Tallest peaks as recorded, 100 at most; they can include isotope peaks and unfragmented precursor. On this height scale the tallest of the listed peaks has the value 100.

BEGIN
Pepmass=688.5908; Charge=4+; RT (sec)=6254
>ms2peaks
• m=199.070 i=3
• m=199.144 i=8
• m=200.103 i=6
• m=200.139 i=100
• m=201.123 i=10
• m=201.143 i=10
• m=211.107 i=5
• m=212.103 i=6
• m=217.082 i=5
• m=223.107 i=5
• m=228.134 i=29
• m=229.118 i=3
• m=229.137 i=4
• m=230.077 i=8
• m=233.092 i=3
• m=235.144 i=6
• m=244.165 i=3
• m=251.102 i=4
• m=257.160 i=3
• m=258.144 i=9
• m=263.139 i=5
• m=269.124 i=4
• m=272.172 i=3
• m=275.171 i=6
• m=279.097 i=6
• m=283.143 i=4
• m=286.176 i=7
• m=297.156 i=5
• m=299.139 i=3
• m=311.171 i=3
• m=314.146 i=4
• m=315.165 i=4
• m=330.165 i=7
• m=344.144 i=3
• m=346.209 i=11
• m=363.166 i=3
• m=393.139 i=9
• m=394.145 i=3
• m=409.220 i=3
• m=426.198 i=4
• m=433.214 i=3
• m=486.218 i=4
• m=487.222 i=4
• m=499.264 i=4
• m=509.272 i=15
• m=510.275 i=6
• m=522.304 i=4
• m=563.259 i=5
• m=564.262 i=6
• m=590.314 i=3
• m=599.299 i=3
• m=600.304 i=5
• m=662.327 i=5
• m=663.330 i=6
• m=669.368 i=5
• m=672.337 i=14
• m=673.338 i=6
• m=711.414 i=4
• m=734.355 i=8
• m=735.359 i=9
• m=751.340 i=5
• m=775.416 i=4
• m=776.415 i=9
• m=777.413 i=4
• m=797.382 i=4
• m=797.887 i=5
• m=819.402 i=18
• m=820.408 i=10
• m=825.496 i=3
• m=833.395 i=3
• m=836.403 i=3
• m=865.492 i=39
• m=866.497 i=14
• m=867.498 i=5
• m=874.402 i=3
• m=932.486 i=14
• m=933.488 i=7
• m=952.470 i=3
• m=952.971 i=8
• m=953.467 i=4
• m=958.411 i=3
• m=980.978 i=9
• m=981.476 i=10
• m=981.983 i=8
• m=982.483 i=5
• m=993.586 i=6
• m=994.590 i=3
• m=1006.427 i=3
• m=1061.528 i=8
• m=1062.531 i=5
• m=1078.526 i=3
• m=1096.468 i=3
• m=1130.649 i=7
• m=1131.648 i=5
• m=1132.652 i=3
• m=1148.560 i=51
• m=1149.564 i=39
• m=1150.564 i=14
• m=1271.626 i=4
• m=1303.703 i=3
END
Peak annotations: [(409.22, "y3"), (522.30, "y4"), (669.37, "y5"), (865.49, "y7"), (993.59, "y8"), (1130.65, "y9"), (797.38, "y13²⁺"), (952.47, "y16²⁺"), (980.98, "y17²⁺"), (286.18, "b3"), (564.26, "b5"), (797.89, "y13²⁺ M+1"), (866.50, "y7 M+1"), (867.50, "y7 M+2"), (981.48, "y17²⁺ M+1"), (981.98, "y17²⁺ M+2"), (982.48, "y17²⁺ M+3"), (994.59, "y8 M+1"), (1131.65, "y9 M+1"), (1132.65, "y9 M+2")]
Putative peptide: SVVYDNIGPNVC[+57.0215]MGDHKPVFLSFR (prob. 90%)
Mods: carbamidomethylation on C12 | Calculated mass: 2750.3309 Da | Error: +1.2 ppm | Backbone bonds with an ion: 11 of 23 | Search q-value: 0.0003 | Neutral mass: 2750.334 Da

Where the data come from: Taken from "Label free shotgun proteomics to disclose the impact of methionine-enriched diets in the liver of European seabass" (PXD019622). The origin of the sample is Dicentrarchus labrax. The sample: material: liver; time: 85 days of feeding. Cleavage enzyme: trypsin. Acquired on Q Exactive.